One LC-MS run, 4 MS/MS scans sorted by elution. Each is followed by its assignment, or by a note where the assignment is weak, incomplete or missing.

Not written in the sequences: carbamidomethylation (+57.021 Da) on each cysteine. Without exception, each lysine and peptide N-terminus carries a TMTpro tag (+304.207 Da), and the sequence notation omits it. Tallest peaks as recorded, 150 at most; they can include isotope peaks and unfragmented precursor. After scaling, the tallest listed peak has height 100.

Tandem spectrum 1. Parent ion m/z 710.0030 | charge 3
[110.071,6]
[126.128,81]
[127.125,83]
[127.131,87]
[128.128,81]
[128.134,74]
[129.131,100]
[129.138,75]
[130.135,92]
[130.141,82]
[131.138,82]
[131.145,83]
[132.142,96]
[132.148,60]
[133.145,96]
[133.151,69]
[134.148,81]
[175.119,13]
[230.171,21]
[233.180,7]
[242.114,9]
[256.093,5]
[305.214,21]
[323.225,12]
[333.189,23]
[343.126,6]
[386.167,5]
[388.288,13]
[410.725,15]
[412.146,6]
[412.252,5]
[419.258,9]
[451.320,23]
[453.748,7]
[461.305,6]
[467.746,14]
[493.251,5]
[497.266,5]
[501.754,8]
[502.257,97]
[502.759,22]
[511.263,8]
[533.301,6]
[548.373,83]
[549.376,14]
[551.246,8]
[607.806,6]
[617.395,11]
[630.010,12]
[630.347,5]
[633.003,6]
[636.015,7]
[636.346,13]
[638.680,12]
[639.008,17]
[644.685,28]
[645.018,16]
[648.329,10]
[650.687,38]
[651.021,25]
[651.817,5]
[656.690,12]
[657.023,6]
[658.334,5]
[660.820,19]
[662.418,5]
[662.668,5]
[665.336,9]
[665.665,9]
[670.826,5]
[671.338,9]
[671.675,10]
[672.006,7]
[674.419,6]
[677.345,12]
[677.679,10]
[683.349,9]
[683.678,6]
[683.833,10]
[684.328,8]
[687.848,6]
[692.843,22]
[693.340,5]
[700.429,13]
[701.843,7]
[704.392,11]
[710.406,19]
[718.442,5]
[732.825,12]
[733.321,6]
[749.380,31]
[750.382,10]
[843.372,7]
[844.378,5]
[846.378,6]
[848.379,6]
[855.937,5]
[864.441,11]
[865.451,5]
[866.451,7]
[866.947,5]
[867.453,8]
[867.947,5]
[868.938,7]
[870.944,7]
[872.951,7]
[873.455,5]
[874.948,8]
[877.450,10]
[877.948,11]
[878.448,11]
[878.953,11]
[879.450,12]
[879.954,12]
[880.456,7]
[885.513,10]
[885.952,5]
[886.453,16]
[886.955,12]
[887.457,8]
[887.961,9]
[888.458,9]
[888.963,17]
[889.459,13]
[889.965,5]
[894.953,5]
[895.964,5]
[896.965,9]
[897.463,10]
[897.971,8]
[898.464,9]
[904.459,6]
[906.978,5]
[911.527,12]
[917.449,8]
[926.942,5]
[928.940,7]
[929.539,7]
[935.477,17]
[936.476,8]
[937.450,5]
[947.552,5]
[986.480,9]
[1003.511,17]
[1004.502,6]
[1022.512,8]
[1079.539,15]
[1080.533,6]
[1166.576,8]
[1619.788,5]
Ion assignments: 129.13: reporter ion, 502.26: b7-H3PO4^2, 133.15: reporter ion, 132.14: reporter ion, 130.14: reporter ion, 127.13: reporter ion, 127.13: reporter ion, 131.15: reporter ion, 548.37: y2, 130.14: reporter ion, 131.14: reporter ion, 128.13: reporter ion, 134.15: reporter ion, 126.13: reporter ion, 129.14: reporter ion, 128.13: reporter ion, 133.15: reporter ion, 132.15: reporter ion, 451.32: y1, 502.76: b7-H3PO4^2 13C, 305.21: intact tag, 1003.51: b7-H3PO4, 410.73: b5^2, 549.38: y2 13C, 467.75: b6^2, 732.83: y9^2, 677.35: prec-H3PO4^3, 617.40: y3-H3PO4, 677.68: prec-H3PO4^3 13C, 419.26: b1, 551.25: b7^2, 929.54: y6-H3PO4, 533.30: b3, 607.81: b9-H3PO4^2, 733.32: y9^2 13C, 658.33: b10-H3PO4^2, 718.44: y4-H3PO4
Putative peptide: NGGMRNS[+79.9663]PNTS[+79.9663]PK
Reliability: near certain, 98%
Molecular formula: C69[13C]14H142N22[15N]4O32P2S
Bonds covered: 8 of 12
Organism: Homo sapiens

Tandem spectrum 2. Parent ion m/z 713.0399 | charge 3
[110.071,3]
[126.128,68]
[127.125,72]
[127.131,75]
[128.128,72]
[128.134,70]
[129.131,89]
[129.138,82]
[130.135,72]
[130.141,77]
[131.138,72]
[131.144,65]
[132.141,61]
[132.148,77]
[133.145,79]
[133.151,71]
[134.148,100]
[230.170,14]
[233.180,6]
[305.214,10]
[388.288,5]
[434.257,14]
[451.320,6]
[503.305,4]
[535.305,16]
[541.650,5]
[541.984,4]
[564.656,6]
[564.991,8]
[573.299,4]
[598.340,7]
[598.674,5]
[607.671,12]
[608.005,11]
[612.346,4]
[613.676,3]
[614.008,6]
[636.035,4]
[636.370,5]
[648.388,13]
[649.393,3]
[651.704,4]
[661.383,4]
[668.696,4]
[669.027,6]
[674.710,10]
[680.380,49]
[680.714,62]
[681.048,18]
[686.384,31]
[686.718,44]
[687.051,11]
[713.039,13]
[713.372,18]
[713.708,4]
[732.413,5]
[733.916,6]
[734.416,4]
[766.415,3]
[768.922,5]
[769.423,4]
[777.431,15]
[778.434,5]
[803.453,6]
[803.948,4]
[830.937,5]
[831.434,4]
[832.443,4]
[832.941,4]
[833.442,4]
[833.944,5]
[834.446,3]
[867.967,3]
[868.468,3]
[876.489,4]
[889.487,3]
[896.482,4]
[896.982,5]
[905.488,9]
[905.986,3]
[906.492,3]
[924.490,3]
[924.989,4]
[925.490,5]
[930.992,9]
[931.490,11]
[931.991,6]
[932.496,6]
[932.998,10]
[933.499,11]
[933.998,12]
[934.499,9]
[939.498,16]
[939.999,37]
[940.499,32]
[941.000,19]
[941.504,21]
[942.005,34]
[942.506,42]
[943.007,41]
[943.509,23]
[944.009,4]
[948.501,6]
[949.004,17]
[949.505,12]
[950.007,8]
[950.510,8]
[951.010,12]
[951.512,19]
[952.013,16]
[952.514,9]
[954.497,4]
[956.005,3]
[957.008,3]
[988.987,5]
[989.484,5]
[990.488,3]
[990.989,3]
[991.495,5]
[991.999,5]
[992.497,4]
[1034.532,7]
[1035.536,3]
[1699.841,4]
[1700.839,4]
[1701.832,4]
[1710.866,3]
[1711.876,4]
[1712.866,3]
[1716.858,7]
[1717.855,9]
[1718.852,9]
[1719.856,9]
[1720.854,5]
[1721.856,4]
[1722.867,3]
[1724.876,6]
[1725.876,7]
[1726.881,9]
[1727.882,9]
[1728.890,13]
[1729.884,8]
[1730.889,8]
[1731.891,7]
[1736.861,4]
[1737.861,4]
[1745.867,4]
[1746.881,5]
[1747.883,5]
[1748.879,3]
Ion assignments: 134.15: reporter ion, 129.13: reporter ion, 129.14: reporter ion, 133.15: reporter ion, 132.15: reporter ion, 130.14: reporter ion, 127.13: reporter ion, 131.14: reporter ion, 128.13: reporter ion, 127.13: reporter ion, 130.14: reporter ion, 133.15: reporter ion, 128.13: reporter ion, 126.13: reporter ion, 131.14: reporter ion, 680.71: prec-H3PO4^3 13C, 132.14: reporter ion, 680.38: prec-H3PO4^3, 681.05: prec-H3PO4^3 13C2, 713.37: prec^3 13C, 535.31: b2, 777.43: b4, 434.26: b1, 648.39: b3, 713.04: prec^3, 305.21: intact tag, 905.49: b5, 1034.53: b6, 733.92: b7^2, 803.45: b8-NH3^2, 778.43: b4 13C, 503.31: y6-H3PO4^2, 713.71: prec^3 13C2, 734.42: b7^2 13C, 803.95: b8-NH3^2 13C, 573.30: y5-H3PO4, 1035.54: b6 13C, 649.39: b3 13C, 906.49: b5 13C
Putative peptide: ETIEQEKRS[+79.9663]EIS
Reliability: likely, 80%
Could also be: ETIEQEKRSEIS[+79.9663] (long shot, 20%)
These differ only in where the modification sits.
Organism: Homo sapiens

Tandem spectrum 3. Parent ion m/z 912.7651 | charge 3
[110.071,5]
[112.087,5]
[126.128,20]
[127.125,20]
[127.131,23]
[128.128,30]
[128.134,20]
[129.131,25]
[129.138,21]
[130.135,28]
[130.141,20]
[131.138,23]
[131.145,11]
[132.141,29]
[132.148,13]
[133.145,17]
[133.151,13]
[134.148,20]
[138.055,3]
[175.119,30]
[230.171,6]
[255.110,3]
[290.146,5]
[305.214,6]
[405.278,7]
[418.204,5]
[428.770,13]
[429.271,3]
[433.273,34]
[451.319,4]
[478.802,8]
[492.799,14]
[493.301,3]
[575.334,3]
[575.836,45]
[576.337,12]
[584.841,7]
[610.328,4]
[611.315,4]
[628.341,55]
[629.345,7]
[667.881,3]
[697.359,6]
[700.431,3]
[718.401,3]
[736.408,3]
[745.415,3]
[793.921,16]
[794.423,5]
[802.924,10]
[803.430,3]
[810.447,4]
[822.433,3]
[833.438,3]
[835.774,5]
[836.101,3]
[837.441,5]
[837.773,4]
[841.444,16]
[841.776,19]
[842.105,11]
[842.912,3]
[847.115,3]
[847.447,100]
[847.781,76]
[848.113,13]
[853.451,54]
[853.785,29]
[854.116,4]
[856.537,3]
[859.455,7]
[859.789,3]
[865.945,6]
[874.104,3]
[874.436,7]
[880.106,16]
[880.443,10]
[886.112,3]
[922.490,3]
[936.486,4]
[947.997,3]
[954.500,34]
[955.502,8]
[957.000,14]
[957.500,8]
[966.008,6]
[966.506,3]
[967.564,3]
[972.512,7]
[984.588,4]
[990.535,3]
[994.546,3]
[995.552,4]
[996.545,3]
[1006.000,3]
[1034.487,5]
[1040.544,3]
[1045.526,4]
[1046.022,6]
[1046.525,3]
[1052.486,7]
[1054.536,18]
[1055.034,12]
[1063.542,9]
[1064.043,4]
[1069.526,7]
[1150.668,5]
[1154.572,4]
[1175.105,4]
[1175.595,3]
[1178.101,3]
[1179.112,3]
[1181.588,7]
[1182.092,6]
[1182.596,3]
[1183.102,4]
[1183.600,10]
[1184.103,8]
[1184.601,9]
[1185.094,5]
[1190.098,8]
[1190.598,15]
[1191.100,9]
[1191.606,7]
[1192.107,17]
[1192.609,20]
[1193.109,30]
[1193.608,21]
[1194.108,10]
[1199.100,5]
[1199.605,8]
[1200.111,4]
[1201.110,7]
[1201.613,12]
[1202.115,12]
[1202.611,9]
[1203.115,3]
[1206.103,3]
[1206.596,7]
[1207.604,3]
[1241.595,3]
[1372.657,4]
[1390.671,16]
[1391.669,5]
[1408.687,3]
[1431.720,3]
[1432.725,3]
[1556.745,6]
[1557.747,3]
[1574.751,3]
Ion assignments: 628.34: y5, 575.84: b8-H3PO4^2, 433.27: b1, 954.50: y9-H3PO4, 175.12: y1, 128.13: reporter ion, 132.14: reporter ion, 130.14: reporter ion, 129.13: reporter ion, 131.14: reporter ion, 127.13: reporter ion, 129.14: reporter ion, 130.14: reporter ion, 128.13: reporter ion, 134.15: reporter ion, 126.13: reporter ion, 127.13: reporter ion, 133.15: reporter ion, 793.92: b12-H3PO4^2, 880.11: prec-H3PO4^3, 1390.67: y13-H3PO4, 492.80: b6^2, 132.15: reporter ion, 428.77: b5^2, 133.15: reporter ion, 576.34: b8-H3PO4^2 13C, 131.15: reporter ion, 880.44: prec-H3PO4^3 13C, 955.50: y9-H3PO4 13C, 1069.53: y10-H3PO4, 629.35: y5 13C, 1206.60: y11-H3PO4, 405.28: a1, 1052.49: y9, 697.36: y6-H3PO4, 305.21: intact tag, 865.95: b14-H3PO4^2, 112.09: immonium R-NH3, 418.20: y3, 794.42: b12-H3PO4^2 13C, 110.07: immonium H, 290.15: y2, 1391.67: y13-H3PO4 13C, 1150.67: b8-H3PO4, 810.45: y7-H3PO4, 984.59: b6, 611.32: y5-NH3, 610.33: y5-H2O, 700.43: b4, 967.56: b6-NH3, 429.27: b5^2 13C, 736.41: b11-H3PO4^2, 842.91: b12^2, 1207.60: y11-H3PO4 13C, 667.88: b10-H3PO4^2, 1432.73: b10, 856.54: b5, 822.43: b13-H3PO4^2, 922.49: b15-H3PO4^2, 493.30: b6^2 13C
Putative peptide: QPGLRQPS[+79.9663]PSHDGSLS[+79.9663]PLQDR
Reliability: near certain, 99%
Molecular formula: C103[13C]7H181N33[15N]2O42P2
Bonds covered: 10 of 20
Organism: Homo sapiens

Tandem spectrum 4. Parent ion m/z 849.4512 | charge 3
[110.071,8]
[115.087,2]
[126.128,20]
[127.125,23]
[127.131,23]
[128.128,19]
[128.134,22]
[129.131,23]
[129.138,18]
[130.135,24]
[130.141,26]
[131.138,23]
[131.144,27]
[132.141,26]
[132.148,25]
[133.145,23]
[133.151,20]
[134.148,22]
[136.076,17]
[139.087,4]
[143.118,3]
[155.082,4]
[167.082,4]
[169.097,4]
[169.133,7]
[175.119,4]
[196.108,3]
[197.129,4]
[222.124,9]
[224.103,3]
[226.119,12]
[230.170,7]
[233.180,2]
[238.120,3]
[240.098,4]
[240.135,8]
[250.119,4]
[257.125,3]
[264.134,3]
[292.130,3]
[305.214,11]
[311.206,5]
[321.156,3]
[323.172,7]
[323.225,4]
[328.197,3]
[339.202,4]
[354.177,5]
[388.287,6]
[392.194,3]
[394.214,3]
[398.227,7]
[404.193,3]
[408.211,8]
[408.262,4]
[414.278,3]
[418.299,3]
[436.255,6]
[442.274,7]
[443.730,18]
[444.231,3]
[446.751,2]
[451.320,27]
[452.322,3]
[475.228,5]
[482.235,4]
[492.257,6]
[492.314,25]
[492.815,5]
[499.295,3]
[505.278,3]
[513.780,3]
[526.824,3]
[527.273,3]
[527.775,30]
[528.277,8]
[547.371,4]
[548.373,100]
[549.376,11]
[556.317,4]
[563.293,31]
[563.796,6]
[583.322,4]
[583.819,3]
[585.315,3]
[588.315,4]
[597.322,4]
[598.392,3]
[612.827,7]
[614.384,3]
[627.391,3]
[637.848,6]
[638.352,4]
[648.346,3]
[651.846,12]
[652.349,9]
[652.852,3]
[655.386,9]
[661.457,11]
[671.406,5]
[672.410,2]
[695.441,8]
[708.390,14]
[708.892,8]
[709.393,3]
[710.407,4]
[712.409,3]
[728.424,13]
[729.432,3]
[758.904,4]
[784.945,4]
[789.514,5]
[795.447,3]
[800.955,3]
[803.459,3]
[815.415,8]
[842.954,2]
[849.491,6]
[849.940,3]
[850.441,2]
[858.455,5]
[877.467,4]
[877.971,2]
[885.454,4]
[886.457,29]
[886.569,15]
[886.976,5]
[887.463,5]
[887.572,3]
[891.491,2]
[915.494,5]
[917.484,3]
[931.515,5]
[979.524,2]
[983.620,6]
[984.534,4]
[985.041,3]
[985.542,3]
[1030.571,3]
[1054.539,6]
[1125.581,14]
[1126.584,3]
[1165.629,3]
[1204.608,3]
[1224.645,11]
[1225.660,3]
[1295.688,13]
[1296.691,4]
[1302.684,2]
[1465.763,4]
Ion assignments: 548.37: y2, 563.29: b9^2, 527.78: b8^2, 886.46: b6, 131.14: reporter ion, 451.32: y1, 130.14: reporter ion, 132.14: reporter ion, 492.31: y7^2, 132.15: reporter ion, 130.14: reporter ion, 127.13: reporter ion, 133.15: reporter ion, 129.13: reporter ion, 127.13: reporter ion, 131.14: reporter ion, 128.13: reporter ion, 134.15: reporter ion, 126.13: reporter ion, 133.15: reporter ion, 128.13: reporter ion, 129.14: reporter ion, 443.73: b6^2, 886.57: y6, 1125.58: b9, 1295.69: b11, 226.12: internal PGA, 1224.65: b10, 549.38: y2 13C, 305.21: intact tag, 661.46: y3, 655.39: b4, 528.28: b8^2 13C, 110.07: immonium H, 815.42: b5, 408.21: b5^2, 240.14: internal APA, 612.83: b10^2, 442.27: b1, 323.17: internal PPGA, 436.26: internal PPGAI, 1054.54: b8, 983.62: y7, 492.26: b7^2, 563.80: b9^2 13C, 887.46: b6 13C, 858.46: a6, 789.51: y5, 492.82: y7^2 13C, 169.10: internal AP, 1296.69: b11 13C, 556.32: b3, 155.08: internal PG, 1465.76: b13-H3PO4, 339.20: internal PAAV, 627.39: a4, 444.23: b6^2 13C, 887.57: y6 13C, 1126.58: b9 13C, 414.28: a1, 648.35: b11^2, 452.32: y1 13C, 499.30: b2, 526.82: y8-H3PO4^2, 328.20: b4^2
Putative peptide: HGGVCAPAAVATS[+79.9663]PPGAIPK
Reliability: very likely, 95%
Molecular formula: C97[13C]14H183N26[15N]4O33PS
Bonds covered: 17 of 19
Organism: Homo sapiens

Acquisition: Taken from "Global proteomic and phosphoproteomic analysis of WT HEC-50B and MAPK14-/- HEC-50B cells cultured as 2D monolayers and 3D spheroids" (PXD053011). Source species: Homo sapiens. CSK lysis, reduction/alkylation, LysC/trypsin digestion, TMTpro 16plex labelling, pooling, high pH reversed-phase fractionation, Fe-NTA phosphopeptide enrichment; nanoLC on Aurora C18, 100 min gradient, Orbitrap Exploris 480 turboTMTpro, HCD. Recorded for this sample: strain: HEC-50B; material: cells; time: 12 days culture; extract: phosphopeptides (Fe-NTA enrichment); mixed conditions: wild type and MAPK14 knockout, 2D monolayer and 3D spheroid; fraction: 1. The proteins had been digested by trypsin. Instrument = Orbitrap Exploris 480; fragmentation = HCD.